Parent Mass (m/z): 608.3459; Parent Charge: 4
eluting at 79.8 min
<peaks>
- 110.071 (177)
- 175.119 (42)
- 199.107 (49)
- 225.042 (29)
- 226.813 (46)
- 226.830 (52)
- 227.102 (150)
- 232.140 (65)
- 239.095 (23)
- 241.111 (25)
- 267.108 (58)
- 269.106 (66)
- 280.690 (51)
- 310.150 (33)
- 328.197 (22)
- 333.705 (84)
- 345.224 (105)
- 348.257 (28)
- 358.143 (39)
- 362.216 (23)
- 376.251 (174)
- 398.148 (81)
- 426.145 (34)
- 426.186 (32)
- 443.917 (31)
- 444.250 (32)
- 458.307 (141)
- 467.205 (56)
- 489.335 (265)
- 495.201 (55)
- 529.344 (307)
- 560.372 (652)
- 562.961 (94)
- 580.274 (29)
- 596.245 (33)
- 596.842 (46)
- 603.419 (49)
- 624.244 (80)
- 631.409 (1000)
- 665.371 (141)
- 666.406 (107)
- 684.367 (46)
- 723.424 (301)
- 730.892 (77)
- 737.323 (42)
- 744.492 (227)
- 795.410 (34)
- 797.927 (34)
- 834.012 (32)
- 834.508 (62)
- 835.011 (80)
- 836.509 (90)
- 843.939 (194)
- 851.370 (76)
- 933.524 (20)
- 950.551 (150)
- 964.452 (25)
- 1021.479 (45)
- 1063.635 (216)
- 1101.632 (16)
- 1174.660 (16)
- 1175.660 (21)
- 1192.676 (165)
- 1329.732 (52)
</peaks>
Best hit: [TMTpro]-AIAAIPEMHELNIGHAIIGR, uncertain; alternatively [TMTpro]-AIAALPEMHELNIGHAIIGR, uncertain
Precursor neutral mass: 2429.354 Da
Labelled peaks (best match): 631.409 b4; 560.372 b3; 529.344 y5; 723.424 y7; 489.335 b2; 744.492 b5; 1063.635 y10; 843.939 y15++; 110.071 imm H; 376.251 b1; 1192.676 y11; 950.551 y9; 227.102 internal-PE; 458.307 y4; 665.371 y12++; 666.406 y6; 345.224 y3; 562.961 y15+++; 836.509 y8; 333.705 y6++; 398.148 internal-EMH; 624.244 internal-PEMHE; 730.892 y13++; 269.106 internal-MH; 232.140 y2; 267.108 internal-HE; 495.201 internal-PEMH; 1329.732 y12; 199.107 internal-PE-CO; 596.842 y11++; 684.367 b10++; 737.323 internal-PEMHEL; 175.119 y1; 358.143 internal-PEM; 797.927 b12++; 795.410 y14++; 444.250 y12+++ 13C; 443.917 y12+++; 348.257 a1; 241.111 internal-MH-CO; 362.216 y7++; 328.197 y3-NH3; 1175.660 y11-NH3; 933.524 y9-NH3; 1101.632 b8; 1174.660 y11-H2O

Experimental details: Proteolytic enzyme: trypsin. The data come from Orbitrap Fusion Lumos.